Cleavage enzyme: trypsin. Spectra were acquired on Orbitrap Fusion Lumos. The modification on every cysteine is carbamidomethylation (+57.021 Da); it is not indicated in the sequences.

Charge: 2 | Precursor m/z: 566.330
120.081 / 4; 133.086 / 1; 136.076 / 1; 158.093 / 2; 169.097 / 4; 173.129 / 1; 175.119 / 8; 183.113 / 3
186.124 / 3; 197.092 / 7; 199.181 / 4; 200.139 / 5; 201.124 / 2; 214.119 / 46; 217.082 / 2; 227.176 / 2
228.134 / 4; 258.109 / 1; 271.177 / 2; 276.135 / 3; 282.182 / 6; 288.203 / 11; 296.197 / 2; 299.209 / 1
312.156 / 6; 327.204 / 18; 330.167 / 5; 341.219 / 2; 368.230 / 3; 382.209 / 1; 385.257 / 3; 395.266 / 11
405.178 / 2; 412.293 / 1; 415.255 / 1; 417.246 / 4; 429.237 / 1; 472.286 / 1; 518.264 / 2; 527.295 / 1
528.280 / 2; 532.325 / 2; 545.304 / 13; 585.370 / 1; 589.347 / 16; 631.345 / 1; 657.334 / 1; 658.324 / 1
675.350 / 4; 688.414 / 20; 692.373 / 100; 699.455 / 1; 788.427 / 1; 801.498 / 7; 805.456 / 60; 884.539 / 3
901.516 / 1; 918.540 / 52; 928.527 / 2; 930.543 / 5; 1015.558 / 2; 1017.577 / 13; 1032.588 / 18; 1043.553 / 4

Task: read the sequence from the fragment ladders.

Since the precursor at m/z 566.330 has charge 2+, its neutral mass is 1130.645 Da.

y series, read from the C-terminus, beginning at water plus a proton (19.018):
y1 175.119: +156.101 = R
y2 288.203: +113.084 = L/I
y3 417.246: +129.043 = E
y4 545.304: +128.058 = Q
y5 692.373: +147.069 = F
y6 805.456: +113.083 = L/I
y7 918.540: +113.084 = L/I
y8 1032.588: +114.048 = N
From the last y ion to the whole peptide (MH+): 99.06 = V

b-ion ladder, read starting at the N-terminus, from a single proton (1.007):
b2 214.119: +213.112 = tentatively G + R, or N + V, order unknown
b3 327.204: +113.085 = L/I

Match: VNLIFQELR, calculated mass 1130.645 Da. The ladders do not distinguish L from I.

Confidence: 0.99
Ion assignments: [(692.37, "y5"), (805.46, "y6"), (918.54, "y7"), (214.12, "b2"), (1032.59, "y8"), (327.20, "b3"), (545.30, "y4"), (288.20, "y2"), (175.12, "y1"), (197.09, "b2-NH3"), (200.14, "internal NL-CO"), (675.35, "y5-NH3"), (120.08, "immonium F"), (417.25, "y3"), (228.13, "internal NL"), (199.18, "internal LI-CO"), (186.12, "a2"), (276.14, "internal FQ"), (341.22, "internal NLI"), (405.18, "internal FQE"), (1015.56, "y8-NH3"), (271.18, "y2-NH3"), (528.28, "y4-NH3"), (227.18, "internal LI"), (158.09, "y1-NH3"), (518.26, "internal IFQE"), (901.52, "y7-NH3"), (788.43, "y6-NH3"), (258.11, "internal QE"), (299.21, "a3"), (527.30, "y4-H2O")]